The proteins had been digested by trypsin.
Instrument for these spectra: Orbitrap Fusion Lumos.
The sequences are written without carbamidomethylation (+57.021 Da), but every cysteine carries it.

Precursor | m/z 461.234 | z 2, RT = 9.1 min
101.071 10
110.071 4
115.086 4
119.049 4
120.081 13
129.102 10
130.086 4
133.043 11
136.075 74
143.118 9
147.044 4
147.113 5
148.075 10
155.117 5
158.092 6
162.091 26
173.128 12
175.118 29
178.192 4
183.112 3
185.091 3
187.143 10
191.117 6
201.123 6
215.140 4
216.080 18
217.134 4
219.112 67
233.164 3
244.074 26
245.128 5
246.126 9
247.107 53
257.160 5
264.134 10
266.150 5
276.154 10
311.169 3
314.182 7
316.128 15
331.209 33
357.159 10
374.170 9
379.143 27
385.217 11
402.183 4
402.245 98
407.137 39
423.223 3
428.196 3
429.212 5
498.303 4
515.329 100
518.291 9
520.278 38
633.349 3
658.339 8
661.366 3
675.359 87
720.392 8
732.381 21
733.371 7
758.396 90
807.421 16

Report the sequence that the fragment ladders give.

Precursor m/z 461.234 at 2+ works out to 920.453 Da neutral mass.

y series, reading in from the C-terminus, initial value water plus a proton (19.018):
y1 175.118: +156.100 = R
y? 402.245: +227.127 = a gap that could be A + R, or L/I + N, or Q + V
y? 515.329: +113.084 = L/I
y? 675.359: +160.030 = C(+57.02)
y? 732.381: +57.022 = G
MH+ - last y ion: 189.08 = F with the terminal +42.01

b series, N-terminal residue first, counted from a proton (1.007):
b2 247.107: +246.100 = a gap that could be M(+15.99) + V
b3 407.137: +160.030 = C(+57.02)

These singly charged ions give only part of the sequence: (+42.01)-FGCL[gap 227.127]R. Read L as L or I.

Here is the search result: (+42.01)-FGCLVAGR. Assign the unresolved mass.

The gap of 227.127 is VAG, calculated 227.127.
The peptide's calculated mass is 920.454 Da.

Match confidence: 0.85
Lower-ranked matches: (+42.01)-FGCLAVGR 0.10
Assigned peaks (best match):
| m/z | ion |
|---|---|
| 515.329 | y5+ |
| 402.245 | y4+ |
| 675.359 | y6+ |
| 219.112 | a2+ |
| 247.107 | b2+ |
| 407.137 | b3+ |
| 175.118 | y1+ |
| 379.143 | a3+ |
| 162.091 | a1+ |
| 732.381 | y7+ |
| 120.081 | imm(F) |
| 133.043 | imm(C(cam)) |
| 385.217 | y4-NH3+ |
| 658.339 | y6-NH3+ |
| 158.092 | y1-NH3+ |
| 498.303 | y5-NH3+ |